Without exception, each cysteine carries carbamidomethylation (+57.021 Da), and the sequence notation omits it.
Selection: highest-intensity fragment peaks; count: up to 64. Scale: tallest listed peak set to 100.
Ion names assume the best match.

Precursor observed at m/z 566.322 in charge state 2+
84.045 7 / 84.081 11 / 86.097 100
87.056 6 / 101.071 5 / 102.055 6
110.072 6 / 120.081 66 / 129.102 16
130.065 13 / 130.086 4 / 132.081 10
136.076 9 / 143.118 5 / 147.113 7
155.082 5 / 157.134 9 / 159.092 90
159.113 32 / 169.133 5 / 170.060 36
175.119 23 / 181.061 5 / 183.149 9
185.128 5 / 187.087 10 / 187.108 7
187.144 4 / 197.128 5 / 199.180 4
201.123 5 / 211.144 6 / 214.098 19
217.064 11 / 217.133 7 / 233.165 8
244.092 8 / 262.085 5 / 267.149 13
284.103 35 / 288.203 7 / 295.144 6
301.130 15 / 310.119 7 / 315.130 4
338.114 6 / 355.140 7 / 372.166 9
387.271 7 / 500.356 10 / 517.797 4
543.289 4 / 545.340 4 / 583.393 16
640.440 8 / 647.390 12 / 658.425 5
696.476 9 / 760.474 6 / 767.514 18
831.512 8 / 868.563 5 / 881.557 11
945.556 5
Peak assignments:
- immonium L/I, 86.097
- immonium W, 159.092
- b2-NH3, 284.103
- y1, 175.119
- y7-CH4SO, 767.514
- y5-CH4SO, 583.393
- b2, 301.130
- y5, 647.390
- y8-CH4SO, 881.557
- y4, 500.356
- y6-CH4SO, 696.476
- b3, 372.166
- y7, 831.512
- b3-NH3, 355.140
- y3, 387.271
- y2, 288.203
- y6, 760.474
- immonium N, 87.056
- y8, 945.556
Likeliest peptide: WNAIM(+15.99)IVLR
Conf.: confident
Other possibilities: nothing close
Theoretical neutral mass: 1130.6270 Da; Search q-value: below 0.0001; Order not fixed by the main ion series: none

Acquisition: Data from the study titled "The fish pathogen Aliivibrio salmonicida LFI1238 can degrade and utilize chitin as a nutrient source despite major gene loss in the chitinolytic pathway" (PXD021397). The sample was obtained from Aliivibrio salmonicida LFI1238. Experimental condition: strain: LFI1238; medium: minimal medium with 1% beta-chitin as sole carbon source; time: mid-exponential phase. Peptides were produced with trypsin as the protease. MS/MS on Q Exactive, fragmentation by HCD.